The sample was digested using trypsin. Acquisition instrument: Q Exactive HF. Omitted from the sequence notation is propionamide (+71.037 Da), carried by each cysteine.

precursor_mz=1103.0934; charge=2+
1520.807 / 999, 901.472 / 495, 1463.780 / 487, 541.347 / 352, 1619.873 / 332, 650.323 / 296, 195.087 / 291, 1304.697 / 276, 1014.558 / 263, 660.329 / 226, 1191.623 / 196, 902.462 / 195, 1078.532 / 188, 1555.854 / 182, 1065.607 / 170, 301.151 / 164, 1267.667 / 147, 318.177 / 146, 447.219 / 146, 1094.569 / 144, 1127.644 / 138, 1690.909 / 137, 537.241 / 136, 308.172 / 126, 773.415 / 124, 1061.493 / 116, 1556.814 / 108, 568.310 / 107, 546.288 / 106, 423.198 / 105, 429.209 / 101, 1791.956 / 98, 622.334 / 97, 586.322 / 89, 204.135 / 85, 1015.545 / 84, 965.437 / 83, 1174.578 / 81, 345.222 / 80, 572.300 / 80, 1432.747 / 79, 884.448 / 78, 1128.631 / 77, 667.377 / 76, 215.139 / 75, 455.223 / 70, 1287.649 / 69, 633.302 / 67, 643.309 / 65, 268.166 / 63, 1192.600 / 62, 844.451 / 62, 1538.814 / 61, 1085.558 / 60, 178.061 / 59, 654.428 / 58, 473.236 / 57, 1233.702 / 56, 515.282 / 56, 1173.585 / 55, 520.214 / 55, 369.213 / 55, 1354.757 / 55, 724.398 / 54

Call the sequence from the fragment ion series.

For the precursor at m/z 1103.0934 in charge state 2+, the neutral mass is 2204.172 Da.

The y ladder begins at 19.018 (water plus a proton) and is read from the C-terminus:
y2 204.135: +185.117 = a gap, perhaps G + K
y3 318.177: +114.042 = N
y4 447.219: +129.042 = E
y5 546.288: +99.069 = V
y6 660.329: +114.041 = N
y7 773.415: +113.086 = L/I
y8 844.451: +71.036 = A
y9 901.472: +57.021 = G
y10 1014.558: +113.086 = L/I
y11 1127.644: +113.086 = L/I
y13 1354.757: +227.113 = a gap, perhaps L/I + N, or Q + V
The whole peptide (MH+) lies 850.42 above the last y ion, matching a stretch of undetermined residues

The b-ion series, read from the N-terminus, with a start of 1.007 (one proton):
b2 195.087: +194.080 = a gap, perhaps G + H
b3 308.172: +113.085 = L/I
b4 423.198: +115.026 = D
b5 537.241: +114.043 = N
b6 650.323: +113.082 = L/I
b? 965.437: +315.114 = a gap, perhaps E + W
b? 1078.532: +113.095 = L/I
b? 1191.623: +113.091 = L/I
b? 1304.697: +113.074 = L/I
b? 1432.747: +128.050 = a gap, perhaps Q, or A + G

The complement of y 1354.757 lies 201.11 from b 650.323: a stretch of undetermined residues
The complement of y 1354.757 lies 114.01 from b 965.437: N

Reading, N- to C-terminus: {194.080}LDNL{201.11}NLLLGALNVEN{185.117} (unresolved stretches are given as masses). Any L could be I.

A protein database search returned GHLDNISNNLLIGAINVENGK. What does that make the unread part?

Gap 194.080 -> GH (194.080)
Gap 201.11 -> SN (201.075)
Gap 185.117 -> GK (185.116)
The peptide's calculated mass is 2204.155 Da.

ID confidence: 90%
Fragment matches: {"204.14": "y2", "318.18": "y3", "447.22": "y4", "546.29": "y5", "660.33": "y6", "773.42": "y7", "844.45": "y8", "901.47": "y9", "1014.56": "y10", "1127.64": "y11", "1354.76": "y13", "1555.85": "y15", "195.09": "b2", "308.17": "b3", "423.20": "b4", "537.24": "b5", "650.32": "b6", "965.44": "b9", "1078.53": "b10", "1191.62": "b11", "1304.70": "b12", "1432.75": "b14", "301.15": "y3-NH3", "429.21": "y4-H2O", "643.31": "y6-NH3", "884.45": "y9-NH3", "1538.81": "y15-NH3", "520.21": "b5-NH3", "633.30": "b6-NH3", "1061.49": "b10-NH3", "1174.58": "b11-NH3", "622.33": "a6", "1094.57": "p-NH3^2+"}